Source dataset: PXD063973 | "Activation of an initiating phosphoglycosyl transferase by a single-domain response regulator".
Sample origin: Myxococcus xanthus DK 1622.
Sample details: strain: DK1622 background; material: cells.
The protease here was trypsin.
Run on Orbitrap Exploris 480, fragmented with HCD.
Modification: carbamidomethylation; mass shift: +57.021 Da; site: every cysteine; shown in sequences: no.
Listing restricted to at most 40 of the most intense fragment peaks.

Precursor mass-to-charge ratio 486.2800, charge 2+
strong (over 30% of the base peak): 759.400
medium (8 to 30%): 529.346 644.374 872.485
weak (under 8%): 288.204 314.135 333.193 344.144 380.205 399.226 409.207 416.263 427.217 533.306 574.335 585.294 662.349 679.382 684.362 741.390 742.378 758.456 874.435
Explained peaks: 288.204: y2; 416.263: y3; 529.346: y4; 644.374: y5; 759.400: y6; 380.205: y6^2+; 872.485: y7; 684.362: b6; 741.390: y6-H2O; 742.378: y6-NH3; 344.144: IDD internal
ID: VIDDLQLR
Assignment confidence: high
Other contenders: nothing close
Formula: C42H74N12O14 | Intensity explained: 88% | Cleavages seen: 6 of 7 | Source protein: General secretory system II protein E, N-terminal domain protein (MXAN_1090, Q1DDC3) | Position in protein: 18-25 | Species: Myxococcus xanthus